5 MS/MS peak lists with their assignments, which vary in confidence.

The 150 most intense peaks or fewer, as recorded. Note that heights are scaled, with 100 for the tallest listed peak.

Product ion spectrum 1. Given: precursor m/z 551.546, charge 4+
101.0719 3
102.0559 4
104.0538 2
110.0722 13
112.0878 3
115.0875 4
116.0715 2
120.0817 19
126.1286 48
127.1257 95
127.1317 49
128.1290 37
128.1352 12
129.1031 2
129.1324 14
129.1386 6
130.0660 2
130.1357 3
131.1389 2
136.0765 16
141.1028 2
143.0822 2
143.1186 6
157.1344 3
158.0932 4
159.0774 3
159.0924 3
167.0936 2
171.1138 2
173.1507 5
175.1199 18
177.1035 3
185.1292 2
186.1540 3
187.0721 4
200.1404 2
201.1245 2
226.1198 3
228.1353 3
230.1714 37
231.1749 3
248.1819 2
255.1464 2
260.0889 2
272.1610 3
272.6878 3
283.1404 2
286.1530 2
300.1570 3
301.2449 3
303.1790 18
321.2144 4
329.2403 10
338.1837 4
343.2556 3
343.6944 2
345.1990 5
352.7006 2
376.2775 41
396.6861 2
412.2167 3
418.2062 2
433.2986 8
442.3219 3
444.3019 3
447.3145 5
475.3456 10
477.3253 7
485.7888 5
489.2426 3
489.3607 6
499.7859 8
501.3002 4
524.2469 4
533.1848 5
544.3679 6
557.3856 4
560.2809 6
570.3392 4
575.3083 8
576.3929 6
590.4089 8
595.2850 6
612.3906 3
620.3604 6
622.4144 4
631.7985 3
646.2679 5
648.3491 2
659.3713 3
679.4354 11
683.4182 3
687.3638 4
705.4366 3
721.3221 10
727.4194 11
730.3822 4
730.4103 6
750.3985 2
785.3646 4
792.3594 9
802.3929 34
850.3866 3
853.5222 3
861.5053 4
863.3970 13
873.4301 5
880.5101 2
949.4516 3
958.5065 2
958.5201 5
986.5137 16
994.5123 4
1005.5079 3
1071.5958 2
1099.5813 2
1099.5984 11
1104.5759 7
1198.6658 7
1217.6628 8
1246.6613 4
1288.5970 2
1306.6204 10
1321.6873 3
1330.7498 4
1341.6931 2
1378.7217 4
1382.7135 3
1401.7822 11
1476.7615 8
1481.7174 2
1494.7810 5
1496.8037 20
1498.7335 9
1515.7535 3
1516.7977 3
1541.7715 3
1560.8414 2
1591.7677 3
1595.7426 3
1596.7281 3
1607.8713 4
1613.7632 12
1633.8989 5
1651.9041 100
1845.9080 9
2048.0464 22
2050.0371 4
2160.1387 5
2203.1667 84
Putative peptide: [TMT6plex]-DRGEDALIVYDDLTK[TMT6plex] + a sodium ion in place of a proton (+21.982 Da) (site open) (strong, 90%)
Assignments:
immonium E 102.0559
immonium R-17 112.0878
reporter 126.1286
reporter 127.1257
reporter 127.1317
reporter 128.1290
reporter 128.1352
reporter 129.1324
reporter 129.1386
reporter 130.1357
reporter 131.1389
immonium Y 136.0765
whole tag 230.1714
whole tag M+1 231.1749
DAL internal 300.1570
b1 345.1990
y1 376.2775
y12(4+) 412.2167
y2 477.3253
b2 501.3002
y3 590.4089
a4 659.3713
b4 687.3638
y4 727.4194
y11-17(2+) 750.3985
b5-17 785.3646
b5 802.3929
b6 873.4301
a7 958.5201
b7 986.5137
y6 1005.5079
b8 1099.5984
y7 1104.5759
b9 1198.6658
y8 1217.6628
y9 1330.7498
y10 1401.7822
b11 1476.7615
b12 1613.7632
precursor 2203.1667

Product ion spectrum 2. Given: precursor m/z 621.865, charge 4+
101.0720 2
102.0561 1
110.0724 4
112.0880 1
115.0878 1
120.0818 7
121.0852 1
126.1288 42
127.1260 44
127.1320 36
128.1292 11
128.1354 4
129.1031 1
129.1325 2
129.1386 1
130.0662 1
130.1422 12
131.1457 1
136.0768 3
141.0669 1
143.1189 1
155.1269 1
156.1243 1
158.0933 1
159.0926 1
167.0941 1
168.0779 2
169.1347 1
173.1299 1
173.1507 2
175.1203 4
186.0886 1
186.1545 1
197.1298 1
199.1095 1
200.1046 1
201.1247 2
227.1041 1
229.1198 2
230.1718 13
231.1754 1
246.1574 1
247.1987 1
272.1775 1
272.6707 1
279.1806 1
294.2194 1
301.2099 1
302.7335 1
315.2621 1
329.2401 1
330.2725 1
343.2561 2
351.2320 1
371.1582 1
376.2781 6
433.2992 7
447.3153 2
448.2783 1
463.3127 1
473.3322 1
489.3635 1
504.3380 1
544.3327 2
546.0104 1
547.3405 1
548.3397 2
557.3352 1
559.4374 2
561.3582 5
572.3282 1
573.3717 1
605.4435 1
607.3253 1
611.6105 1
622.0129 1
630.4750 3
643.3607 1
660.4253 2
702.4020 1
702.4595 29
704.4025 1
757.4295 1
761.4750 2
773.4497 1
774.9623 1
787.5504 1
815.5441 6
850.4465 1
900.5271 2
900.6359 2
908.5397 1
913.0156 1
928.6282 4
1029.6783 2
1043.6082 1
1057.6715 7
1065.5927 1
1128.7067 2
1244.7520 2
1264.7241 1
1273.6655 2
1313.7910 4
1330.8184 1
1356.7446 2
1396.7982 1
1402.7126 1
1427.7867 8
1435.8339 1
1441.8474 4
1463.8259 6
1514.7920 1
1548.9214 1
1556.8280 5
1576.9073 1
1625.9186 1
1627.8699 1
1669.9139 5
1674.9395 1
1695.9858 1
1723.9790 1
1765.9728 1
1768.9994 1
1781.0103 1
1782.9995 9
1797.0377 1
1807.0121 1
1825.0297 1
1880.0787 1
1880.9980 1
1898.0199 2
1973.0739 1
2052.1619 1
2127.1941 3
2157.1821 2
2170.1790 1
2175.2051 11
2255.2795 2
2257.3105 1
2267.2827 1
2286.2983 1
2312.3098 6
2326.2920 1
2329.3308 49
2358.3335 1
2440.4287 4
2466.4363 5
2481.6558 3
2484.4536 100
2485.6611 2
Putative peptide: unidentified

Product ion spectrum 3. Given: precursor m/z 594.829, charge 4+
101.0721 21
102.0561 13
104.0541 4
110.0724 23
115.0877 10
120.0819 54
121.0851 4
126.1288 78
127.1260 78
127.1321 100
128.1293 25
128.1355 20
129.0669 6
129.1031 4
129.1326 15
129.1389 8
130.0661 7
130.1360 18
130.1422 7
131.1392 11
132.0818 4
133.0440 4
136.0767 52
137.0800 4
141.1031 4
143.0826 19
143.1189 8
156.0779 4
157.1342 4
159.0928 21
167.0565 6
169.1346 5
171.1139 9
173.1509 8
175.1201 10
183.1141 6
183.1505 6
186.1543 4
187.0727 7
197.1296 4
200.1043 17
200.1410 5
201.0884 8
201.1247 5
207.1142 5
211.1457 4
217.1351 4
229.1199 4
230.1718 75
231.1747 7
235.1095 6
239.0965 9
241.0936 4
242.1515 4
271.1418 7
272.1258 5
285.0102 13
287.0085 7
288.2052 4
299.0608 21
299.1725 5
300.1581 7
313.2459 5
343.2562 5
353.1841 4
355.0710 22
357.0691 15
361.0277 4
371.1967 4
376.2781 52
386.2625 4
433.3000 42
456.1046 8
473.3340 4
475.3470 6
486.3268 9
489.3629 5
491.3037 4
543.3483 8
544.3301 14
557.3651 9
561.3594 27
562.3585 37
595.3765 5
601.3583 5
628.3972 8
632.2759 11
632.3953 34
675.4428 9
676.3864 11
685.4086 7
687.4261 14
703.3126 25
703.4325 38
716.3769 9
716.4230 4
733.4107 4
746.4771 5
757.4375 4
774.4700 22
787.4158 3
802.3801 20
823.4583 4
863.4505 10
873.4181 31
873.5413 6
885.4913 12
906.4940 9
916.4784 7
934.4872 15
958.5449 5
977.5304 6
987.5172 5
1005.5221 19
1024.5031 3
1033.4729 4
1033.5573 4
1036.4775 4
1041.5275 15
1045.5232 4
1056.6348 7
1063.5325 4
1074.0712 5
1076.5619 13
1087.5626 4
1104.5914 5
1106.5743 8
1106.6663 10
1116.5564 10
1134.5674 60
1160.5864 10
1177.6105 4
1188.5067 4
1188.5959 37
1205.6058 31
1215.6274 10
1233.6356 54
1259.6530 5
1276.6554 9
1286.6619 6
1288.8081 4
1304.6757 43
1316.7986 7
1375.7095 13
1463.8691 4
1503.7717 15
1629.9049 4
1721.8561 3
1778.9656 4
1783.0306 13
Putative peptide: K[TMT6plex]QDDFAAEVAAQVAAAQK[TMT6plex]G (moderate, 70%); [TMT6plex]-KQDDFAAEVAAQVAAAQK[TMT6plex]G (very weak, 25%)
The site of the modification is ambiguous.
Assignments, assuming the first:
immonium Q 101.0721
immonium E 102.0561
immonium F 120.0819
immonium F M+1 121.0851
reporter 126.1288
reporter 127.1260
reporter 127.1321
reporter 128.1293
reporter 128.1355
reporter 129.1326
reporter 129.1389
reporter 130.1360
reporter 130.1422
reporter 131.1392
whole tag 230.1718
whole tag M+1 231.1747
VAA internal 242.1515
AAQ internal 271.1418
AAE internal 272.1258
AQV internal 299.1725
AEV internal 300.1581
AAEV internal 371.1967
y2 433.3000
b2 486.3268
y3-18 543.3483
y3-17 544.3301
AQK[TMT6plex] internal 557.3651
y3 561.3594
b3 601.3583
AAQK[TMT6plex] internal 628.3972
y4 632.3953
y5 703.4325
b4 716.3769
y14(2+) 757.4375
y6 774.4700
b5 863.4505
y7 873.5413
a6 906.4940
b6-18 916.4784
b6 934.4872
a7 977.5304
b7-18 987.5172
b7 1005.5221
a8 1106.5743
b8-18 1116.5564
b8 1134.5674
b9-18 1215.6274
b9 1233.6356
b10-18 1286.6619
b10 1304.6757
b11 1375.7095
b12 1503.7717

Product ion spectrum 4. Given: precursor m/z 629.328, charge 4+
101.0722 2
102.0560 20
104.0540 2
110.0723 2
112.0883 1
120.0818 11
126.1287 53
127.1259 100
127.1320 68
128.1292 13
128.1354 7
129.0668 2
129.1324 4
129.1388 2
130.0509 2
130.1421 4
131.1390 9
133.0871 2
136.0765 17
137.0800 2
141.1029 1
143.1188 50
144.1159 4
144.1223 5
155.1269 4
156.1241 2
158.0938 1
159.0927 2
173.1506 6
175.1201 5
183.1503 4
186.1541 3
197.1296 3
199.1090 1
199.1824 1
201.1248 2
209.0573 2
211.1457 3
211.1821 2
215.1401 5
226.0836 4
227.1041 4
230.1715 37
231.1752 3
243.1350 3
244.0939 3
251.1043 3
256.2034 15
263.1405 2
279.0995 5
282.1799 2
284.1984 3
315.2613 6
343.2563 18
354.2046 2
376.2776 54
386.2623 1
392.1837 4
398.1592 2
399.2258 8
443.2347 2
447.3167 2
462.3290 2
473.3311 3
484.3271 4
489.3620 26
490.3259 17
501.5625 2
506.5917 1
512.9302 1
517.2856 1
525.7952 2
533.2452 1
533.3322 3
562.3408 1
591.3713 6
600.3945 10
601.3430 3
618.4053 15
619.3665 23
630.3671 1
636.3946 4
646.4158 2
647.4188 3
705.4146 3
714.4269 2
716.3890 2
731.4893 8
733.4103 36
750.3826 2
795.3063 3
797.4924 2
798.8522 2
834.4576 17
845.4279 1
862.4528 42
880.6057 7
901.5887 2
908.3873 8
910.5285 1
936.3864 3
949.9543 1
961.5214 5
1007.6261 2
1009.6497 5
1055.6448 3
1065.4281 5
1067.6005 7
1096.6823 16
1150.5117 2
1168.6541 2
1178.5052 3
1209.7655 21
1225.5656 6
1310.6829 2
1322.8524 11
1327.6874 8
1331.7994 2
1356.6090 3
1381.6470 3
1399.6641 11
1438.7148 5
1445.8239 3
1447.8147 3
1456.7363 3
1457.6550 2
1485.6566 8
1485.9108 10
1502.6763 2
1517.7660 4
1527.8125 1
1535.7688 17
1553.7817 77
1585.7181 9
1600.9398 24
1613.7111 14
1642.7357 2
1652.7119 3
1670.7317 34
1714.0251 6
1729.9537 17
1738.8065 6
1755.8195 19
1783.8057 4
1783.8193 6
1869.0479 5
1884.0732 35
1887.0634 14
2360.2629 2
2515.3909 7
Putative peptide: [TMT6plex]-LFENEVPEMEQGLLEIK[TMT6plex], carrying a calcium ion in place of two protons (+37.947 Da) at an undetermined site (strong, 90%)
Assignments:
immonium Q 101.0722
immonium E 102.0560
immonium M 104.0540
immonium F 120.0818
reporter 126.1287
reporter 127.1259
reporter 127.1320
reporter 128.1292
reporter 128.1354
reporter 129.1324
reporter 129.1388
reporter 130.1421
reporter 131.1390
VP internal 197.1296
LE-28 internal 215.1401
EN-18 internal 226.0836
whole tag 230.1715
whole tag M+1 231.1752
LE internal 243.1350
EN internal 244.0939
GLL internal 284.1984
a1 315.2613
b1 343.2563
y1 376.2776
a2 462.3290
y2 489.3620
b2 490.3259
a3 591.3713
y3-18 600.3945
y3 618.4053
b3 619.3665
a4 705.4146
b4-17 716.3890
y4 731.4893
b4 733.4103
a5 834.4576
b5-17 845.4279
b5 862.4528
y6 901.5887
b6 961.5214
b8 1225.5656
b9 1356.6090
y10-18 1438.7148
y10 1456.7363
a10 1457.6550
b10 1485.6566
y11-18 1535.7688
y11 1553.7817
a11 1585.7181
b11 1613.7111
a12 1642.7357
b12-18 1652.7119
b12 1670.7317
a13 1755.8195
b13 1783.8057

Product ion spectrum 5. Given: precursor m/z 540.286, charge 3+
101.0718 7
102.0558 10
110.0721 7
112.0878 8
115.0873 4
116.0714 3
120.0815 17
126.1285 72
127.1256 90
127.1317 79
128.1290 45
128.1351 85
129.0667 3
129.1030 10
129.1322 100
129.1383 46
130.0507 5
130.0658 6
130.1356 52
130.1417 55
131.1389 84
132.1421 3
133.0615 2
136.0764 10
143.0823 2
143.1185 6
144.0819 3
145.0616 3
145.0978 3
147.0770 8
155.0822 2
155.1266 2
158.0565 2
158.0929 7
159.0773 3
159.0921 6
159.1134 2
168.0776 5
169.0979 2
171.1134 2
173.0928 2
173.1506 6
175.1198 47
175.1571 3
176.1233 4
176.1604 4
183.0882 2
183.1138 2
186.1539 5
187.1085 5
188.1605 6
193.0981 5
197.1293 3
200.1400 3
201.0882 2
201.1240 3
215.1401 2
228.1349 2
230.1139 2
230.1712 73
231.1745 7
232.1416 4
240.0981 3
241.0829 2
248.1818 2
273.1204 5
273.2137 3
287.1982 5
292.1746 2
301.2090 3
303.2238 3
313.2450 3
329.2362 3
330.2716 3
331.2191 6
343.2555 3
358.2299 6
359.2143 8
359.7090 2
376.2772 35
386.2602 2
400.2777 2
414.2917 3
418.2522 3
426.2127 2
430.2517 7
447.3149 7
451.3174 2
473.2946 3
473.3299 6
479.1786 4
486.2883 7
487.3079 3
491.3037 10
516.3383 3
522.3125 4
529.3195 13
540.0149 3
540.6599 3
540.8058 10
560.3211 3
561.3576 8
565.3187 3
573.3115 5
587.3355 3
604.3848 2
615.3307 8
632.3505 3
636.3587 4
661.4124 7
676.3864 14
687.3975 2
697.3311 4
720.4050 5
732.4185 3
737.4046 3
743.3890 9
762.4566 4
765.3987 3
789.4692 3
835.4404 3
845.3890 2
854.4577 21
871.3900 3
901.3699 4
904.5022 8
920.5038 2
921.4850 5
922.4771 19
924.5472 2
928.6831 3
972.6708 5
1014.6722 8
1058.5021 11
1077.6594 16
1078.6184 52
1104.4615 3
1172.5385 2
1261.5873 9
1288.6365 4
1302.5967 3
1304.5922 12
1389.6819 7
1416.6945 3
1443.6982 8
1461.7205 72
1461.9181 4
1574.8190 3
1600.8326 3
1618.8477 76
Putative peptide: [TMT6plex]-TSFAEGVDNAK[TMT6plex] with a sodium ion in place of a proton (+21.982 Da); the site is not settled (weak, 40%)
Assignments:
immonium E 102.0558
immonium F 120.0815
reporter 126.1285
reporter 127.1256
reporter 127.1317
reporter 128.1290
reporter 128.1351
reporter 129.1322
reporter 129.1383
reporter 130.1356
reporter 130.1417
reporter 131.1389
reporter M+1 132.1421
whole tag 230.1712
whole tag M+1 231.1745
a1 303.2238
b1 331.2191
y1 376.2772
b2 418.2522
y2 447.3149
y3 561.3576
b3 565.3187
b4 636.3587
a5 737.4046
b5 765.3987
y6 854.4577
b7 921.4850
b8 1058.5021
b9 1172.5385
y10 1288.6365
precursor 1618.8477

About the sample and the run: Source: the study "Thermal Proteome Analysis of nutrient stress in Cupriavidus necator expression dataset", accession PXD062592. The sample material stems from Cupriavidus necator H16. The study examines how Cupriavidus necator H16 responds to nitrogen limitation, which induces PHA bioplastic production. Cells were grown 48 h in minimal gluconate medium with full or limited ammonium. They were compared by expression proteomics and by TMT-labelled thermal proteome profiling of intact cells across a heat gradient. Protease for the digest: trypsin. Source instrument: Q Exactive. Peaks come from MaxQuant's processed lists, in which most multiply charged fragments are given as 1+.